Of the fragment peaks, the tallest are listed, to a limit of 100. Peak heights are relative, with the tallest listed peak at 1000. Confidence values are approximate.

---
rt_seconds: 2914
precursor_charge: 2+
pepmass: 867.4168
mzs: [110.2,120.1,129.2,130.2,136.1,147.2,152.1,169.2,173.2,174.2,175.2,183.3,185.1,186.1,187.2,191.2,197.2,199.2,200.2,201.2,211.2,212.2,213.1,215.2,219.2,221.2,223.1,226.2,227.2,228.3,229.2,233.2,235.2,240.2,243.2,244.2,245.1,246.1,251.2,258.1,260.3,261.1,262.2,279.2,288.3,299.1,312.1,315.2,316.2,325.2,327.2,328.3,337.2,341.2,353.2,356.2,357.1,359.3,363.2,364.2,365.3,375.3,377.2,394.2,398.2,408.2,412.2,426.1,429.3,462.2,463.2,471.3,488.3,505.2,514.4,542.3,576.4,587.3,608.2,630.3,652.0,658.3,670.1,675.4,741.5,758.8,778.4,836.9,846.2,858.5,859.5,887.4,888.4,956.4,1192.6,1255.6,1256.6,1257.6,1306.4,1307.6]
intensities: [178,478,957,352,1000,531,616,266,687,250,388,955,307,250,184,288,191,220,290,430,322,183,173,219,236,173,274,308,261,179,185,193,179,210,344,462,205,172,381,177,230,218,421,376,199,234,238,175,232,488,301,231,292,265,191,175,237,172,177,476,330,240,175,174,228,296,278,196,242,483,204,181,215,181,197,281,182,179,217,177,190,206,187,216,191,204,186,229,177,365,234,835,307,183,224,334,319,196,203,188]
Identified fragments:
y1 +R: 175.2
y3 +EA: 375.3
y4 +I: 488.3
y5 +V: 587.3
y6 +A: 658.3
y12: 1255.6
b2 +YD: 279.2
b3 +E: 408.2
b5 +AP: 576.4
y2-NH3: 229.2
y4-NH3: 471.3
a2: 251.2
y12 13C: 1256.6
Top hit: YDEAPSNVAQ[+0.9840]AVIEAR
Match probability: 0.60
Close rivals: YDEAPSN[+0.9840]VAQAVIEAR - 0.40
Positional isomers that this scan does not fully resolve.
Protein: Elongation factor G (fusA, P0A6N0)

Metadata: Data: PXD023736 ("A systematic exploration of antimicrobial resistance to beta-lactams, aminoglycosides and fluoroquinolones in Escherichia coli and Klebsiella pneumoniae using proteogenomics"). organism=Escherichia coli. Sample details: material: cell pellet; medium: Mueller-Hinton II broth; time: overnight culture. Proteins were proteolysed with trypsin. Instrument = Orbitrap Fusion Lumos; fragmentation = HCD. Fragments were measured at unit resolution, so match them within 0.5 m/z.